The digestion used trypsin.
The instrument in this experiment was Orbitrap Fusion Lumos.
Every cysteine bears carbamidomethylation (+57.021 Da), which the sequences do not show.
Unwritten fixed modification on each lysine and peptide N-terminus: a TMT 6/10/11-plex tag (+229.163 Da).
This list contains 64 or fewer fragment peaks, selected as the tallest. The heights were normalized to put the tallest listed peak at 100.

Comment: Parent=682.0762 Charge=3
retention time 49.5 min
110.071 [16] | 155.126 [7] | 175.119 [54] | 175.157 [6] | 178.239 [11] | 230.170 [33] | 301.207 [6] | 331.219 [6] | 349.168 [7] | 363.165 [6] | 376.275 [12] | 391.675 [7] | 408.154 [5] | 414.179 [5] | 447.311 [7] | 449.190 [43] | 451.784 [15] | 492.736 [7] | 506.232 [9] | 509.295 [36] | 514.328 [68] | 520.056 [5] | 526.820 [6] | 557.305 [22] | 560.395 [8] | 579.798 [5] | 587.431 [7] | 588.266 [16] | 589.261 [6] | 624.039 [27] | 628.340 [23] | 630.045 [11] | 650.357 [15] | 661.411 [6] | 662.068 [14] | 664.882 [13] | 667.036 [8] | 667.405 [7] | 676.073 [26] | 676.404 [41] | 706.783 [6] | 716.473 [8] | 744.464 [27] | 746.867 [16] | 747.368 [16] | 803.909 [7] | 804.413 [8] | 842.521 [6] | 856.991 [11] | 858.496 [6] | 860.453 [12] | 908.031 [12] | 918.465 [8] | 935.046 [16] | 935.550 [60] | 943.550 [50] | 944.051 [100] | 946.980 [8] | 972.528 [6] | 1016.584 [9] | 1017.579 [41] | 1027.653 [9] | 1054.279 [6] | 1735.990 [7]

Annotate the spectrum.
- 175.12: y1 +R
- 557.31: y5
- 1027.65: y7 +LK
- 514.33: y7²⁺
- 664.88: y9²⁺ +WD
- 587.43: b1 +K
- 716.47: b2 +E
- 451.78: b3²⁺ +W
- 1017.58: b4 +D
- 509.30: b4²⁺
- 744.46: b6²⁺ +LK
- 842.52: b8²⁺ +PV
- 935.55: b10²⁺ +AD
- 676.07: prec-H2O³⁺
- 676.40: prec-NH3³⁺
- 230.17: cleaved tag

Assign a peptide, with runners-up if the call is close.
KEWDLKPVADR
How sure: near certain